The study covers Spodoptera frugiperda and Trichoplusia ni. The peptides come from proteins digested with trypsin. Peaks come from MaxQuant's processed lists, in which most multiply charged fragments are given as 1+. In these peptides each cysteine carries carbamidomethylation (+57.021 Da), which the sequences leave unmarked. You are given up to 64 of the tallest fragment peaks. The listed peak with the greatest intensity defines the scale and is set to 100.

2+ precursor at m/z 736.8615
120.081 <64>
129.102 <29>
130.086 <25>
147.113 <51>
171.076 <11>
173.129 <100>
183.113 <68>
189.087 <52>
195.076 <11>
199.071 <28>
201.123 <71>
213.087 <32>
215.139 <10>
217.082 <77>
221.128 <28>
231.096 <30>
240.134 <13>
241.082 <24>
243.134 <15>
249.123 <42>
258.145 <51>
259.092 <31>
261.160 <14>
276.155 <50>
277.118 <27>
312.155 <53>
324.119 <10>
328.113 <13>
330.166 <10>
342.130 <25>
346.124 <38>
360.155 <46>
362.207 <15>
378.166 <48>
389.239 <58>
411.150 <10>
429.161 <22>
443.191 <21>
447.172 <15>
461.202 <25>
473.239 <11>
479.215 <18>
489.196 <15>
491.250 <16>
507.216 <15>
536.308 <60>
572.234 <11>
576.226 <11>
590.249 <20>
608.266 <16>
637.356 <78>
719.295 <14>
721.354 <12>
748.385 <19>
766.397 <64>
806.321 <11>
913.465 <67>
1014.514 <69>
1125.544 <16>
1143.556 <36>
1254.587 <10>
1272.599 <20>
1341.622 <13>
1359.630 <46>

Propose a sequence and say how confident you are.
ISEETFETFLEK
Certainty: 99%

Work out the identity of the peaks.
[(120.081, "imm(F)"), (129.102, "y1-18"), (130.086, "y1-17"), (147.113, "y1"), (173.129, "a2"), (183.113, "b2-18"), (189.087, "SE-28 internal"), (199.071, "SE-18 internal"), (201.123, "b2"), (213.087, "ET-18 internal"), (215.139, "LE-28 internal"), (217.082, "SE internal"), (221.128, "TF-28 internal"), (231.096, "ET internal"), (241.082, "EE-18 internal"), (243.134, "LE internal"), (249.123, "TF internal"), (258.145, "y2-18"), (259.092, "EE internal"), (261.160, "FL internal"), (276.155, "y2"), (277.118, "FE internal"), (312.155, "b3-18"), (328.113, "SEE-18 internal"), (330.166, "b3"), (346.124, "SEE internal"), (360.155, "ETF-18 internal"), (362.207, "TFL internal"), (378.166, "ETF internal"), (389.239, "y3"), (447.172, "SEET internal"), (479.215, "TFET internal"), (491.250, "ETFL internal"), (536.308, "y4"), (637.356, "y5"), (748.385, "y6-18"), (766.397, "y6"), (913.465, "y7"), (1014.514, "y8"), (1125.544, "y9-18"), (1143.556, "y9"), (1254.587, "y10-18"), (1272.599, "y10"), (1341.622, "y11-18"), (1359.630, "y11")]